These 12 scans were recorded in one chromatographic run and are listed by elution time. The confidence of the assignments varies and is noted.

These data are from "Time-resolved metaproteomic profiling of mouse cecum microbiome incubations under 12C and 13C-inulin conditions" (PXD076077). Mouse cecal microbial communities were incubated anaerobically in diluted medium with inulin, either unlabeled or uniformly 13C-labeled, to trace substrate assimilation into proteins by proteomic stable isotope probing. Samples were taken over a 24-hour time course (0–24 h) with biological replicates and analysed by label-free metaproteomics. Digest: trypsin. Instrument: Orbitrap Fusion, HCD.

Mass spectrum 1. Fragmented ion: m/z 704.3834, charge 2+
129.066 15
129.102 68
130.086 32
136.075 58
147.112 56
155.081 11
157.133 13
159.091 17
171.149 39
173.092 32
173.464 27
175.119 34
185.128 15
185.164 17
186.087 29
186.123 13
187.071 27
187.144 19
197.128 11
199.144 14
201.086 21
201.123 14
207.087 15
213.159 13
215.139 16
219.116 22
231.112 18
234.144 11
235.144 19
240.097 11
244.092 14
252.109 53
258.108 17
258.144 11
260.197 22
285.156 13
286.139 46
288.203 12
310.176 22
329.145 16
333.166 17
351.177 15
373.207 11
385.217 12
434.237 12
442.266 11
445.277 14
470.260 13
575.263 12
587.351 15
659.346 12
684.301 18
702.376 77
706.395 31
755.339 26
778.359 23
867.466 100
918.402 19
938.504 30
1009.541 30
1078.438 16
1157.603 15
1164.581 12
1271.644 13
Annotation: y1+ +K at 147.112, y3+ +TH at 385.217, y8+ at 867.466, y8++ at 434.237, y9+ +A at 938.504, y10+ +A at 1009.541, b2+ +GQ[+0.9840] at 187.071, b3+ +V at 286.139, b5+ +LA at 470.260, y1-H2O+ at 129.102, y1-NH3+ at 130.086, a3+ at 258.144, a5+ at 442.266
Suggested sequence: GQ[+0.9840]VLAAPGSIQTHK, 0.98
Mods: deamidation on Q2
Chemical formula: C61H102N18O20
Calculated mass: 1406.7518 Da

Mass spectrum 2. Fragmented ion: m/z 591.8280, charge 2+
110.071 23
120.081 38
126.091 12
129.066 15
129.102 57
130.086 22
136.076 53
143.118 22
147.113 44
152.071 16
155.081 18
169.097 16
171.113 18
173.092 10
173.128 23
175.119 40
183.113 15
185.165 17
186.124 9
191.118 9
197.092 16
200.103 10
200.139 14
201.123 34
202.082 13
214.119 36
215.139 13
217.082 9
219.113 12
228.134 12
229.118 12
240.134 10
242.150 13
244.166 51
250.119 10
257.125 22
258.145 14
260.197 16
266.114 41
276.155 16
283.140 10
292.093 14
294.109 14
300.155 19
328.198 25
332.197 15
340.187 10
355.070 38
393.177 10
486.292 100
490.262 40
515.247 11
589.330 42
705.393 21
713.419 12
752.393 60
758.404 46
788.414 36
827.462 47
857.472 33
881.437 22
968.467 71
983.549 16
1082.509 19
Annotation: nothing assigned
Suggested sequence: unassigned

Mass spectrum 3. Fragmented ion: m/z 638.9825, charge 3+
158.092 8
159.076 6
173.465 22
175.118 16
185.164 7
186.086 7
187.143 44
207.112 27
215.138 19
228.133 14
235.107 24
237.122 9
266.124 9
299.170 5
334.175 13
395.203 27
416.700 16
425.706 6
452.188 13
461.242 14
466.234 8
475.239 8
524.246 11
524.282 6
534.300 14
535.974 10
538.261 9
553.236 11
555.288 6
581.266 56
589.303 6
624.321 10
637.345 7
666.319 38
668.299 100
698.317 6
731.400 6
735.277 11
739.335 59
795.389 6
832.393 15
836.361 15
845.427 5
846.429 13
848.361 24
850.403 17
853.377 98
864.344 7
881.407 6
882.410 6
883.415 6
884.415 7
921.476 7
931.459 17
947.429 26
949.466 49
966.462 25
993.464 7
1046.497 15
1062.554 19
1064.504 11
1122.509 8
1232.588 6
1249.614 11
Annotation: nothing assigned
Suggested sequence: no peptide assigned

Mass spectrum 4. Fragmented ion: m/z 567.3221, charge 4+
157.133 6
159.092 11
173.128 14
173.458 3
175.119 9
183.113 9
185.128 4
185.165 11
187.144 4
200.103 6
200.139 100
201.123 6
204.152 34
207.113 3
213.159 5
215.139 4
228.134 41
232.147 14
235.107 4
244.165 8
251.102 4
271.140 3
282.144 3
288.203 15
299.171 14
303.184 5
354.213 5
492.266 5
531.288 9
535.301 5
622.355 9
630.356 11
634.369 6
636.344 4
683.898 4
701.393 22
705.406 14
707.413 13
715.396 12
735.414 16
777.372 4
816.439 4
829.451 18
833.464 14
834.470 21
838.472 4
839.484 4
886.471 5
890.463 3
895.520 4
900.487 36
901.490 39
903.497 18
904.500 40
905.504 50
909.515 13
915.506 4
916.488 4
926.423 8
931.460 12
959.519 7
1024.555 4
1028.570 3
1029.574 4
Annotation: y2+ +PK at 244.165, y8+ at 959.519, y11++ +GVK at 622.355, y12++ +W at 715.396, b6+ at 636.344, b7+ +V at 735.414, b8+ +V at 834.470, b13++ at 701.393, y8-CH4SO+ at 895.520, y9-H2O++ at 535.301, a7+ at 707.413, immonium W at 159.092
Suggested sequence: IQHSLGVVWGVKPM[+15.9949]LTEKPK via the M+3 peak, 0.55; or none of these, 0.45

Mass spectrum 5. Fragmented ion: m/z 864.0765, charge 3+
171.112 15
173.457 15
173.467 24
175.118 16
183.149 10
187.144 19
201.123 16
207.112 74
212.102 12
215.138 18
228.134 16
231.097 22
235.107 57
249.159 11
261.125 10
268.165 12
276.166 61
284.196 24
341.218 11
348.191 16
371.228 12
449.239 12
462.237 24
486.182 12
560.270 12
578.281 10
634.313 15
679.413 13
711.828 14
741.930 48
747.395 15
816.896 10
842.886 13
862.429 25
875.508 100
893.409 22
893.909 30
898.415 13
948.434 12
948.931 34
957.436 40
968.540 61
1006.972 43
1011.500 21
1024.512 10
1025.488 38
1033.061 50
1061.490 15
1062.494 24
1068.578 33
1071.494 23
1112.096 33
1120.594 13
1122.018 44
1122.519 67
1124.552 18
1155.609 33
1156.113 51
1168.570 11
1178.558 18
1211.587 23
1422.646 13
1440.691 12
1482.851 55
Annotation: y8+ at 1024.512, y12+ at 1422.646, y12++ at 711.828, y14++ +PI at 816.896, b9+ at 957.436, a2+ at 183.149
Suggested sequence: LPNFPADSDPIGPDESYNEEVRK via the M+1 peak, 0.45; or none of these, 0.55

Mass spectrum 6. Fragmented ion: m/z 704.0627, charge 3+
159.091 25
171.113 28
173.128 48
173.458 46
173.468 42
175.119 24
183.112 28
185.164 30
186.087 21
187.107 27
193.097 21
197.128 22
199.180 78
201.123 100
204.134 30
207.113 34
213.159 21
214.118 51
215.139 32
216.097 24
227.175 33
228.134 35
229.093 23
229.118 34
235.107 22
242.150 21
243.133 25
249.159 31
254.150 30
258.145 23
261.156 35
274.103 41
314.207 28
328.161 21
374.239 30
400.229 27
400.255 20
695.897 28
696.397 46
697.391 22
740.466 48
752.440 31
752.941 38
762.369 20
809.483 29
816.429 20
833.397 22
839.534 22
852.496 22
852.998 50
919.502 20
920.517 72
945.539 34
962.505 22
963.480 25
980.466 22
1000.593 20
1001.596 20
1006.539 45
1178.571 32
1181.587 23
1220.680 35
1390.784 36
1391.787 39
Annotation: y2+ +NK at 261.156, y3+ +I at 374.239, y7+ at 740.466, y8+ +V at 839.534, b2+ +EV at 229.118, y14-NH3++ at 752.440, a2+ at 201.123, precursor-NH3+++ at 697.391, y14-NH3++ M+1 at 752.941
Suggested sequence: EVKDDKPDVLEVGPLVINK via the M+3 peak, 0.60; or none of these, 0.40

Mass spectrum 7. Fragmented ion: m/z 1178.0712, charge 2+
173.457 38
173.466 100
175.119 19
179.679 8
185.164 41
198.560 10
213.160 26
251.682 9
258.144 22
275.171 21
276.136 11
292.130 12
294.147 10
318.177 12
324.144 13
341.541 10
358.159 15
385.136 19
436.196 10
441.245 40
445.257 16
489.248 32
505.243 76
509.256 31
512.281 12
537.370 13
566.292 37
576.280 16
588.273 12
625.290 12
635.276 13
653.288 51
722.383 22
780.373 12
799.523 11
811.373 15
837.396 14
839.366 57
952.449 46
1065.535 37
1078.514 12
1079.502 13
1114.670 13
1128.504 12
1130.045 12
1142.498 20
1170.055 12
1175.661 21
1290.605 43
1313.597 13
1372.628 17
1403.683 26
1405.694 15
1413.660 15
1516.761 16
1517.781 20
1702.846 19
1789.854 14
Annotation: y2+ +QK at 275.171, y4+ +YQ at 566.292, y6+ +GV at 722.383, y9+ +NQD at 1079.502, y11+ +NP at 1290.605, y12+ +I at 1403.683, y13+ +I at 1516.761, y14+ +W at 1702.846, b6+ at 653.288, b7+ +W at 839.366, b8+ +I at 952.449, b9+ +I at 1065.535, b16+ at 1789.854, y2-NH3+ at 258.144, b4-H2O+ at 385.136, b6-H2O+ at 635.276, a6+ at 625.290, a7+ at 811.373
Suggested sequence: DGTEIHWIINPNQDGVYQQK, 0.90
Mods: none
Chemical formula: C104H155N29O34
Calculated mass: 2354.1291 Da

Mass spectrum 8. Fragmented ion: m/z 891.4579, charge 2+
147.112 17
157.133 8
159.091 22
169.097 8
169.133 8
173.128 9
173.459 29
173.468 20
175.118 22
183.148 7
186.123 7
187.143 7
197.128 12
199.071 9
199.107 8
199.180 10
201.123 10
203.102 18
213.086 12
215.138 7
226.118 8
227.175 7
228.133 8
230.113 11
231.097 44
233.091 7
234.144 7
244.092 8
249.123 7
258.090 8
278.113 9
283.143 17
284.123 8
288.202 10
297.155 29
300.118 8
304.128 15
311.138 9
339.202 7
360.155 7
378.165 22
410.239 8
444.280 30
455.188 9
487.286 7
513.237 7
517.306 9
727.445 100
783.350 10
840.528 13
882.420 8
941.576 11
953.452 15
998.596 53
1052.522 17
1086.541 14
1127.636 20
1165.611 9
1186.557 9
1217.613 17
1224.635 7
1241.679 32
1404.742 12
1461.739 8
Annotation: y1+ +R at 175.118, y2+ +L at 288.202, y4+ +QT at 517.306, y6+ +PL at 727.445, y7+ +I at 840.528, y11+ at 1241.679, y12+ +Y at 1404.742, b2+ +TE at 231.097, b3+ +F at 378.165, b2-H2O+ at 213.086, b3-H2O+ at 360.155, a2+ at 203.102, PLQ internal at 339.202
Suggested sequence: TEFYSE[+14.0157]GNIPLQTLR, 0.85; or none of these, 0.15
Mods: methylation on E6
Chemical formula: C80H124N20O26
Calculated mass: 1780.8996 Da

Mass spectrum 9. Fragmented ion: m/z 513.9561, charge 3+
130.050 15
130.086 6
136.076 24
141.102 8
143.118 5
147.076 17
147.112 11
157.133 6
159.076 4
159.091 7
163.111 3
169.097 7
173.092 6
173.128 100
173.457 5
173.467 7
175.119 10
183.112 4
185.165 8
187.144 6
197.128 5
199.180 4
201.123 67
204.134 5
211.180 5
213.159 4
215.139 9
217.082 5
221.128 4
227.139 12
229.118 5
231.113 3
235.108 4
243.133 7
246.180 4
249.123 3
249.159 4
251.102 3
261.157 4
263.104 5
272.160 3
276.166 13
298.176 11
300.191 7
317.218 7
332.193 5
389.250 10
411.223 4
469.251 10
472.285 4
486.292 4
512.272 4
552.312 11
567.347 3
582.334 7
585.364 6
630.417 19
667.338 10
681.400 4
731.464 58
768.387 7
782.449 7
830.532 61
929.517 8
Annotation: y1+ +K at 147.112, y2+ +G at 204.134, y3+ +G at 261.157, y4+ +A at 332.193, y5+ +H at 469.251, y6+ +L at 582.334, y7+ +V at 681.400, y8+ +T at 782.449, y9+ +F at 929.517, b2+ +PA at 169.097, b4+ +LE at 411.223, b5+ +T at 512.272, y1-NH3+ at 130.086, a2+ at 141.102
Suggested sequence: PALETVFTVLHAGGK, 0.90
Mods: none
Chemical formula: C71H114N18O20
Calculated mass: 1538.8457 Da

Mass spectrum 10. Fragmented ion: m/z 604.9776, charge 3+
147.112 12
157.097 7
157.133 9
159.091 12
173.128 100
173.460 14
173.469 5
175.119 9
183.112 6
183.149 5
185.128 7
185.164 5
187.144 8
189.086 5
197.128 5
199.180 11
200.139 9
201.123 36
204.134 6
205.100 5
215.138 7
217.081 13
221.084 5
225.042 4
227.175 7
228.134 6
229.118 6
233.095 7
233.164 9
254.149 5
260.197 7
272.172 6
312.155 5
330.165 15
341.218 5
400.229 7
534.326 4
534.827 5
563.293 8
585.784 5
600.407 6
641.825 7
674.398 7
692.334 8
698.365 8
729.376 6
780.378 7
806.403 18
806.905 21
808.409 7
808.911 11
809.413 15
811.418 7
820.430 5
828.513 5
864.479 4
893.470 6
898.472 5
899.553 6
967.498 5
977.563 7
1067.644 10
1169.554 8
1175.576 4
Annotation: y1+ +R at 175.119, y3+ +PQ at 400.229, y4+ +Y at 563.293, y5+ +E at 692.334, y6+ +K at 820.430, y7+ +F at 967.498, y9+ +SD at 1169.554, y10++ +L at 641.825, y11++ +L at 698.365, y13++ +SE at 806.403, b2+ +SL at 201.123, b2-H2O+ at 183.112, a2+ at 173.128, LSE-H2O internal at 312.155, LSE internal at 330.165, y13++ M+1 at 806.905
Suggested sequence: SLSELLSDFKEYPQR via the M+1 peak, 0.98
Mods: none
Chemical formula: C81H126N20O27
Calculated mass: 1810.9101 Da

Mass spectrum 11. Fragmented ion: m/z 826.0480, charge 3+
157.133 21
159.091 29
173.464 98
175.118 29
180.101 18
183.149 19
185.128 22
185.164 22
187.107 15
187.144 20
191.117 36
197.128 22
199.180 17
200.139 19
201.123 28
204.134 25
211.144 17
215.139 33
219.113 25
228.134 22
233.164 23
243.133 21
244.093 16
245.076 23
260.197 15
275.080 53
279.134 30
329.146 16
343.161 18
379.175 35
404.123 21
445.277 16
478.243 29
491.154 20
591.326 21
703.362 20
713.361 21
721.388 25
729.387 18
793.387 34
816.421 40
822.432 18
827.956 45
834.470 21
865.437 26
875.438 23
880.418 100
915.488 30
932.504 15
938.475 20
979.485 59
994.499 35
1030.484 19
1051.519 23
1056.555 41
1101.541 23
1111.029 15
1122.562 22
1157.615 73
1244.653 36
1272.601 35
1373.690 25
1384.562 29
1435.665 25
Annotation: y1+ +R at 175.118, y3+ +GM[+15.9949] at 379.175, y5+ +VI at 591.326, y7+ +SD at 793.387, y8+ +S at 880.418, y9+ +V at 979.485, b13+ at 1384.562, y7-CH4SO+ at 729.387, y8-CH4SO+ at 816.421, y9-CH4SO+ at 915.488, y11-CH4SO+ at 1157.615
Suggested sequence: AAANESFGYNTD[+14.0157]EIVSSDVIGM[+15.9949]R, 0.15; or AAANESFGYNTDE[+14.0157]IVSSDVIGM[+15.9949]R, 0.10; or AAANE[+14.0157]SFGYNTDEIVSSDVIGM[+15.9949]R, 0.10; or none of these, 0.65

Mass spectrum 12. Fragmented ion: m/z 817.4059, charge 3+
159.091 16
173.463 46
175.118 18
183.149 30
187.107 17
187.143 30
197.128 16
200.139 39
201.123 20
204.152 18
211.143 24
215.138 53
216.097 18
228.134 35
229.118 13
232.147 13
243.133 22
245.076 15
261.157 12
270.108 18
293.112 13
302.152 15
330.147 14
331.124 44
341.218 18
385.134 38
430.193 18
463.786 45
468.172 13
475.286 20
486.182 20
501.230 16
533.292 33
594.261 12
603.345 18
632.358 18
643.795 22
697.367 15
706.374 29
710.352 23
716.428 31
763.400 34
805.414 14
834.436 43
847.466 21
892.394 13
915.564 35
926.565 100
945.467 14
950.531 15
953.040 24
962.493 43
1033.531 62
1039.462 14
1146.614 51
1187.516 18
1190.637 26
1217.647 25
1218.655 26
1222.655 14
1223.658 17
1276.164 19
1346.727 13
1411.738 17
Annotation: y5+ at 475.286, y6+ +Q at 603.345, y7+ +I at 716.428, y9+ +PI at 926.565, y9++ at 463.786, y14+ at 1411.738, y14++ at 706.374, b2+ +EL at 243.133, b7+ at 892.394, b8+ +F at 1039.462, y4-NH3++ at 201.123, y14-H2O++ at 697.367, a2+ at 215.138, PGD internal at 270.108, PGDD internal at 385.134, PGDDT internal at 486.182
Suggested sequence: ELLDEYEFPGDDTPIIQGSALK, 0.85; or none of these, 0.15
Mods: none
Chemical formula: C110H168N24O39
Calculated mass: 2449.1901 Da
Likely also present: TNDVAGDGTTTATVLAQAMVSEGIK/3 at m/z 817.41, with b2+ at 216.097, b3+ at 331.124, b4+ at 430.193, b5+ at 501.230, y5+ at 533.292, y6+ at 632.358, y7+ at 763.400, y8+ at 834.436, y9+ at 962.493, y10+ at 1033.531, y11+ at 1146.614, y13+ at 1346.727